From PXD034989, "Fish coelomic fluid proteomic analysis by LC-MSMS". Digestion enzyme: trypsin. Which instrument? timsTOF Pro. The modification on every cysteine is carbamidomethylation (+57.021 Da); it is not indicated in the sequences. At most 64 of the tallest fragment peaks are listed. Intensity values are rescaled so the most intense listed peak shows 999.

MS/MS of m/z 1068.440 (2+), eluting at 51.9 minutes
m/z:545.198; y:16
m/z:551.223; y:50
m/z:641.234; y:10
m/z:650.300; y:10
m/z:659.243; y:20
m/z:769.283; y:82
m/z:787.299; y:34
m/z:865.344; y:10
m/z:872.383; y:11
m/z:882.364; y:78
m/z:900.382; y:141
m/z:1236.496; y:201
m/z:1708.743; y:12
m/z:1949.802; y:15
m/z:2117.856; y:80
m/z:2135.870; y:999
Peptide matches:
* EGGWDNQLPACEEVSCER | strong, 90%
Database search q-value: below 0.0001
Observed mass: 2134.865 Da
Ions assigned:
- y4, 551.223
- y10, 1236.496
- y16, 1949.802
- b5, 545.198
- b6, 659.243
- b7, 787.299
- b8, 900.382
- b6-H2O, 641.234
- b7-H2O, 769.283
- a8, 872.383
- precursor, 2135.870